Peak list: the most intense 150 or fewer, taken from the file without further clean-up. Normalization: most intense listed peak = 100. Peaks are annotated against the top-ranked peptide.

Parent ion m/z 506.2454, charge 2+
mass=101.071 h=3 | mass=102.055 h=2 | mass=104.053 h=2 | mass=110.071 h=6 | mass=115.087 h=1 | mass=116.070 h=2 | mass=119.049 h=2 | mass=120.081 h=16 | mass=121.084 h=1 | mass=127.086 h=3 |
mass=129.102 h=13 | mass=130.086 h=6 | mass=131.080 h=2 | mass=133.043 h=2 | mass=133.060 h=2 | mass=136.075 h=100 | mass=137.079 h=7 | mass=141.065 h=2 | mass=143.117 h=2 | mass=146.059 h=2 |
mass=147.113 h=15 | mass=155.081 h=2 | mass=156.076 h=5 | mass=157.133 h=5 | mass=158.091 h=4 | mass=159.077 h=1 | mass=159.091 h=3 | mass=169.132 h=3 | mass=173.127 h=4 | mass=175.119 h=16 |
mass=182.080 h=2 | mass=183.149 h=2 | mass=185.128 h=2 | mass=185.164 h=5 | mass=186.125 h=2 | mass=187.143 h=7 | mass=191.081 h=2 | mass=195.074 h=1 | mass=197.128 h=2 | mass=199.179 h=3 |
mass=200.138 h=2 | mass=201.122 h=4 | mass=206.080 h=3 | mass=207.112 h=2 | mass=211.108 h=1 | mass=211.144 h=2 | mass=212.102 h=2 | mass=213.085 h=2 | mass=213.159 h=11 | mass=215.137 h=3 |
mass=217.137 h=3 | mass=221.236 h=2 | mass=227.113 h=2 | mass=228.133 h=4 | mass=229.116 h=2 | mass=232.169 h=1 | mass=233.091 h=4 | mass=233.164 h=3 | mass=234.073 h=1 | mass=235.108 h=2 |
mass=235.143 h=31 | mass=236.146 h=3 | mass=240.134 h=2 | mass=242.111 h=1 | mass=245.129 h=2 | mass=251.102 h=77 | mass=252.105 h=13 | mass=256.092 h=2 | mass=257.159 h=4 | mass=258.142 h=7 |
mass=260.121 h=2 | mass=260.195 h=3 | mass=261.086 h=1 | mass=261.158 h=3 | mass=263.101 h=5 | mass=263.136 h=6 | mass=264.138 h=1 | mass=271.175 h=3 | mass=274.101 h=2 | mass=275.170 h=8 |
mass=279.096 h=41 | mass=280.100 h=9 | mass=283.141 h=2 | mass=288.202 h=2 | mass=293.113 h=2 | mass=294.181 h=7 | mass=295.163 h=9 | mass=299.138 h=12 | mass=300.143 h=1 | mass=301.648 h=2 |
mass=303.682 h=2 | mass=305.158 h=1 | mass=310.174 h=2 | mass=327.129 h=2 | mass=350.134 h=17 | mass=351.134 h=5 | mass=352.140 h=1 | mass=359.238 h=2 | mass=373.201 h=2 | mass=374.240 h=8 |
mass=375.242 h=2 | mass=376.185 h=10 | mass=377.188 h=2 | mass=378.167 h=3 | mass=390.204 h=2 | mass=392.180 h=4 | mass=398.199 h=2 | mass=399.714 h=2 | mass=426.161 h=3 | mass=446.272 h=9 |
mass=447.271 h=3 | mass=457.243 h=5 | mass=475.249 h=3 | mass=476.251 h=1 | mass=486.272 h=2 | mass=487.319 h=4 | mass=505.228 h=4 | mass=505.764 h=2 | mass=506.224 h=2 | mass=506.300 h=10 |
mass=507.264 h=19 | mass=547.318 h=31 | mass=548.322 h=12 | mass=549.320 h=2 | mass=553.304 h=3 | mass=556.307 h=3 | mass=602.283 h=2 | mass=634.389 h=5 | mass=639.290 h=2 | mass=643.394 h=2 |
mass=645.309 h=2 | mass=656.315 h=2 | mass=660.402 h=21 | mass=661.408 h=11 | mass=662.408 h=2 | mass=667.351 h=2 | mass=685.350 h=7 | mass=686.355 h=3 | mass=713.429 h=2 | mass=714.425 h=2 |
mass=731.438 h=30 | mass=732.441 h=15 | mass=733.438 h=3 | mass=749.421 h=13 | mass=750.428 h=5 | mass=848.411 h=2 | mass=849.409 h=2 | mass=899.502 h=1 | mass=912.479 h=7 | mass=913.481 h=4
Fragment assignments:
imm E	102.055
imm F	120.081
imm F isotope	121.084
y1-18	129.102
y1-17	130.086
imm Y	136.075
imm Y isotope	137.079
y1	147.113
y2	294.181
a2	299.138
a2 isotope	300.143
b2	327.129
int. YEV	392.180
y3	457.243
y4	556.307
y5-18	667.351
y5	685.350
y5 isotope	686.355
y6	848.411
Proposed peptide: YYEVYFK - 0.99
Modified residues: none
Chemical formula: C52H66N8O13
Monoisotopic mass: 1010.4749 Da
Source protein: DNA replication licensing factor MCM7 (MCM7, P43299)
Organism: Arabidopsis thaliana
Measured neutral mass: 1010.476 Da
Order taken from the database: none

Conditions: organism=Arabidopsis thaliana. The study looks for proteins that interact with QQS in Arabidopsis anthers at flower stages 12-15. Anthers from plants overexpressing tagged QQS (35S:QQS-Flag or 35S:QQS-GFP) and from wild type were immunoprecipitated with anti-FLAG or anti-GFP and analysed by MS. Wild type serves as the background control for each tag. Experimental condition: material: anthers; time: flower stage 12-15; genotype: wild type; extract: anti-FLAG immunoprecipitation. Proteins were proteolysed with trypsin. Precursors were fragmented using HCD; instrument: LTQ.